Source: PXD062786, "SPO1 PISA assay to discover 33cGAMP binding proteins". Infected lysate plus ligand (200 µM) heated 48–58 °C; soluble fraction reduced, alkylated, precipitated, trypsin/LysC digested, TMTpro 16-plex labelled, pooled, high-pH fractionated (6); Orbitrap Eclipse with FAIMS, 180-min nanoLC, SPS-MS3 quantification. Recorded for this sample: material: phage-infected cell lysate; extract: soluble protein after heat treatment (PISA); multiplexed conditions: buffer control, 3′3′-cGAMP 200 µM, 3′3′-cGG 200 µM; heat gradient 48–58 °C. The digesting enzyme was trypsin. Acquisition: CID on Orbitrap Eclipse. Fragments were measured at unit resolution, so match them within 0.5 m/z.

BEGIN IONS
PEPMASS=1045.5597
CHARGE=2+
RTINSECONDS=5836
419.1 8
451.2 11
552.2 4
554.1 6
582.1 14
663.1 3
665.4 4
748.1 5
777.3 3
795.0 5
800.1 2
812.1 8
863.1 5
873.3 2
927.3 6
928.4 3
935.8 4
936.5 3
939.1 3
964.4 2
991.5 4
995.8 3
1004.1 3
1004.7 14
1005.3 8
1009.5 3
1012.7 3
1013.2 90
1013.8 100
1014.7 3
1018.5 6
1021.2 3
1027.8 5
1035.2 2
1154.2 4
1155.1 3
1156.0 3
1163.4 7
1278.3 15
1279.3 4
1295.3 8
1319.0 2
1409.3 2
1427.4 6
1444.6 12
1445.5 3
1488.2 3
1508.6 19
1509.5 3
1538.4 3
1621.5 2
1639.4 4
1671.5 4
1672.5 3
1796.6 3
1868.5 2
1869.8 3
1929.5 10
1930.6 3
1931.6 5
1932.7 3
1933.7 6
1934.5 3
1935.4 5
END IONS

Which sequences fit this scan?
(+304.21)-NYPQEVQDM(+15.99)ITK(+304.21) - 99%

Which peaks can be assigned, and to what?
419.1 -> b1; 451.2 -> y1; 552.2 -> y2; 554.1 -> a2; 582.1 -> b2; 812.1 -> y4; 927.3 -> y5; 928.4 -> y5 M+1; 1163.4 -> b7; 1278.3 -> b8; 1279.3 -> b8 M+1; 1508.6 -> y10; 1509.5 -> y10 M+1; 1538.4 -> b10; 1621.5 -> b11-H2O